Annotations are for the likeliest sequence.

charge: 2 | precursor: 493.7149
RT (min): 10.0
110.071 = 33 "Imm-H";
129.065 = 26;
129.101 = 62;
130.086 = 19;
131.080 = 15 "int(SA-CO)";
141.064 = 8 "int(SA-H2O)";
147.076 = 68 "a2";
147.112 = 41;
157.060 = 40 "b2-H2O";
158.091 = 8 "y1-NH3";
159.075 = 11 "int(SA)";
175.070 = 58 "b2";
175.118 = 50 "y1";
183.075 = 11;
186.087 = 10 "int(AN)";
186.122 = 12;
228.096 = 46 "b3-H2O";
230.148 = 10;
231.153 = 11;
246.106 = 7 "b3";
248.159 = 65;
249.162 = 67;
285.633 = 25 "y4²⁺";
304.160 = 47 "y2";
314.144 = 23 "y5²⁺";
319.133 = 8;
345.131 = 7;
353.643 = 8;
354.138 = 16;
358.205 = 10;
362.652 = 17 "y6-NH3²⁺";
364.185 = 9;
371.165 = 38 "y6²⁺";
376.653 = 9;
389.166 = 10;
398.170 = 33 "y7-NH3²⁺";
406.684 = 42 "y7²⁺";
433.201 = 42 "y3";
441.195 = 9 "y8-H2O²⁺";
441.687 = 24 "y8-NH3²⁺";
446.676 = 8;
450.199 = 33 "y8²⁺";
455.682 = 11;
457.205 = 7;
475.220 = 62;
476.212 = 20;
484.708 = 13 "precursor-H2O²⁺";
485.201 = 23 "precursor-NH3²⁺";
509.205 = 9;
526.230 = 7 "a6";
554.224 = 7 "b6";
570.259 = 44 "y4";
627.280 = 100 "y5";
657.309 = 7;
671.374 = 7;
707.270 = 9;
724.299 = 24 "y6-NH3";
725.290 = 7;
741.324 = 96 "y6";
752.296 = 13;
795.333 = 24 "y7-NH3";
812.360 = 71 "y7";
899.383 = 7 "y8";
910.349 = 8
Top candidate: SSANGHEER - 0.99
PTMs: none | Calculated mass: 985.4213 Da | Precursor error: -6.2 ppm | Share of listed intensity explained: 66% | Neutral mass: 985.415 Da | Cleavage: one end was not made by the enzyme | Order taken from the database: none

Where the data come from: Taxonomy: Homo sapiens. Recorded for this sample: strain: A549; material: cell lysate immunoprecipitate; extract: anti-FLAG immunoprecipitation. The proteins underwent trypsin digestion. Precursors were fragmented using HCD; instrument: Orbitrap Exploris 480.